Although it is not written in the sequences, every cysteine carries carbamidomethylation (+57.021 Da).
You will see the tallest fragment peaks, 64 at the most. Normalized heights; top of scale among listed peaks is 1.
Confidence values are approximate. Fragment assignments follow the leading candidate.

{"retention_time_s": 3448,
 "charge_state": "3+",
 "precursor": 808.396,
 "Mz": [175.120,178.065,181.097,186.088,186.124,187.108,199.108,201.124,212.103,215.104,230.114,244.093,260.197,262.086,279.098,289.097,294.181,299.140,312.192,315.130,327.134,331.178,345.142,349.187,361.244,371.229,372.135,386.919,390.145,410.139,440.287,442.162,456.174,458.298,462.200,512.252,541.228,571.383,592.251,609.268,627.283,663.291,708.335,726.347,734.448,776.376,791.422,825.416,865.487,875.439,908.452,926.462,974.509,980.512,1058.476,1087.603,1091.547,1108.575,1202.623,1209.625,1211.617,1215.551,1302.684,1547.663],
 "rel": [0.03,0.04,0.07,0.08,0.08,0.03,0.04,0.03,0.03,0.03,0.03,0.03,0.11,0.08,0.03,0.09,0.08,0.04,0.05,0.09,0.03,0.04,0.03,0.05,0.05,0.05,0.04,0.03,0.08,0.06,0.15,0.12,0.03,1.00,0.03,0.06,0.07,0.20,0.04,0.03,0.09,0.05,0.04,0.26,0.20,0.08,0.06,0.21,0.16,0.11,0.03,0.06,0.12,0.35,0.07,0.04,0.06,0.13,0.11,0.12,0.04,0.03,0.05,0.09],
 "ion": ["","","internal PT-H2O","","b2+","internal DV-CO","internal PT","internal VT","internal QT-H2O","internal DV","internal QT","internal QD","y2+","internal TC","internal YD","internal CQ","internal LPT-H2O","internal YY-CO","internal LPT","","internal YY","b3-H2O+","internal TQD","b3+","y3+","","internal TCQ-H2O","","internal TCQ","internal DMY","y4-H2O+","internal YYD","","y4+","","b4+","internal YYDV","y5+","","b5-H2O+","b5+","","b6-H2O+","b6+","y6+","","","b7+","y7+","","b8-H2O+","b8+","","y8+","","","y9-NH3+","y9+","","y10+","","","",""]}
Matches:
1. GKYYDVVTCQTQDMYLPTLK - very high, 99%
Cleavages seen: 16 of 19
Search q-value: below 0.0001
Observed mass: 2422.166 Da
Order taken from the database: G1-K2, C9-Q10, L19-K20

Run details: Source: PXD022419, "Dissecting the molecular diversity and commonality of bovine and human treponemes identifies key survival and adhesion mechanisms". Sample conditions: organism: Treponema phagedenis; material: cell pellet. Proteins were proteolysed with trypsin. The mass spectrometer was Q Exactive.